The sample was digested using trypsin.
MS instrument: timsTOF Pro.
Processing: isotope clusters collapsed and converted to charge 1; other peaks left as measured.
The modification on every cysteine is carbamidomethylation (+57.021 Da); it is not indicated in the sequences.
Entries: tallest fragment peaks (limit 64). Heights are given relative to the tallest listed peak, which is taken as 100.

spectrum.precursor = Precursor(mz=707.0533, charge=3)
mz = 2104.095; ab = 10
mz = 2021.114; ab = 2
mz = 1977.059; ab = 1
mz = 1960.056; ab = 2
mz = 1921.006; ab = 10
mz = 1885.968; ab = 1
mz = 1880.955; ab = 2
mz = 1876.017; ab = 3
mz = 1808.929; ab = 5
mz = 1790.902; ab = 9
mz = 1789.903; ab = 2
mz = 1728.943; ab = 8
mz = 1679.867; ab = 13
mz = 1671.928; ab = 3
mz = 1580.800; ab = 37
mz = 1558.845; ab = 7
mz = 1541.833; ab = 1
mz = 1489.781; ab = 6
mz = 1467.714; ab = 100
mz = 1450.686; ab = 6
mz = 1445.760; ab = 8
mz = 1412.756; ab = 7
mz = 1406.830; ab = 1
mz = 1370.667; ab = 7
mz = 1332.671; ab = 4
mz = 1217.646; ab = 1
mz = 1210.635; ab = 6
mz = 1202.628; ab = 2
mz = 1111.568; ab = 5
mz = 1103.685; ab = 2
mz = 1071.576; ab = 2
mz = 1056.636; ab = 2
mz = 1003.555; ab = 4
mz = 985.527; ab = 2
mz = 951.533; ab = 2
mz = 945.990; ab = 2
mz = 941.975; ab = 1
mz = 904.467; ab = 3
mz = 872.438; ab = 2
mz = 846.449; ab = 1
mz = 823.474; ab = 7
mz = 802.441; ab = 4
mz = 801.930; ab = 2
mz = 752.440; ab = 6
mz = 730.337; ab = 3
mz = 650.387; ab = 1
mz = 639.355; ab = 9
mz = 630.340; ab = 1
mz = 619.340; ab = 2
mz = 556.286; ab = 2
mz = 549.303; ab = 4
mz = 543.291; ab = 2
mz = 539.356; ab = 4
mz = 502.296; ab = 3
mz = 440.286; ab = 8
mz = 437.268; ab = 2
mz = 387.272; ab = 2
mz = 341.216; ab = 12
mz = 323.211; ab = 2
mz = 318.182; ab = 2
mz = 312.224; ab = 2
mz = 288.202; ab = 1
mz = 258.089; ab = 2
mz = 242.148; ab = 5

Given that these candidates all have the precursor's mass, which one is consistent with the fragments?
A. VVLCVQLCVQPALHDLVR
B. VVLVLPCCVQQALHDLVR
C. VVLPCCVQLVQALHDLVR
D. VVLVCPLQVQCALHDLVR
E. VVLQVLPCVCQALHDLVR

VVLQVLPCVCQALHDLVR, labeled E. b and y ions matched to peaks: 9 for A, 9 for B, 9 for C, 11 for D and 18 for E.

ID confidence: 0.99
Peak labels: int. LQ at 242.148, int. PC at 258.089, b3 at 312.224, int. VLQ at 341.216, y3 at 387.272, b4 at 440.286, y4 at 502.296, b5 at 539.356, y9^2 at 556.286, y5 at 639.355, y6 at 752.440, y7 at 823.474, y15^2 at 904.467, y8 at 951.533, y9 at 1111.568, y10 at 1210.635, y11 at 1370.667, y12-NH3 at 1450.686, y12 at 1467.714, y13 at 1580.800, y14 at 1679.867, y15-H2O at 1789.903, y15-NH3 at 1790.902, y16 at 1921.006